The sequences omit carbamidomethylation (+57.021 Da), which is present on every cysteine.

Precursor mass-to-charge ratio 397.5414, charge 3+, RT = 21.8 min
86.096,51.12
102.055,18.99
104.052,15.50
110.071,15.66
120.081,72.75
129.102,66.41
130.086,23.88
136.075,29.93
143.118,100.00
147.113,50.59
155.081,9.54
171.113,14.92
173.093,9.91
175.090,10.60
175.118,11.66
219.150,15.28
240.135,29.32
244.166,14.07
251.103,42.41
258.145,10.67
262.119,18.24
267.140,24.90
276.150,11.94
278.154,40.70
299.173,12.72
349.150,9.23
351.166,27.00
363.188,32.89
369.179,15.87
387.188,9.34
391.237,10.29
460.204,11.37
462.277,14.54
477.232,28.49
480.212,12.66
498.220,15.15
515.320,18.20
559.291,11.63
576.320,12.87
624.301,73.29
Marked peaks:
  147.113 y1
  278.154 y2
  391.237 y3
  462.277 y4
  576.320 y5
  258.145 b2
  387.188 b3
  129.102 y1-H2O
  130.086 y1-NH3
  559.291 y5-NH3
  240.135 b2-H2O
  369.179 b3-H2O
  498.220 b4-H2O
  102.055 a1
  299.173 int. NAL
  86.096 imm L/I
  104.052 imm M
Peptide: EKEEVNALMK
Estimated confidence: 99%
Other possibilities: none found
Modifications: none | Chemical formula: C50H87N13O18S | Theoretical neutral mass: 1189.6013 Da | Error: +0.9 ppm | Backbone bonds with an ion: 7 of 9 | Precursor neutral mass: 1189.602 Da

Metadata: The biological source of the sample is Toxoplasma gondii ME49. Bead-bound proteins boiled in reducing buffer, partly separated on 12% Bis-Tris gel, Coomassie-stained, excised, reduced, alkylated, trypsin-digested in gel; 2 h C18 nanoLC on Orbitrap Eclipse, data-dependent HCD MS2. Recorded for this sample: strain: ME49; extract: in-gel tryptic digest. Proteins were proteolysed with trypsin. Data were collected on Orbitrap Eclipse.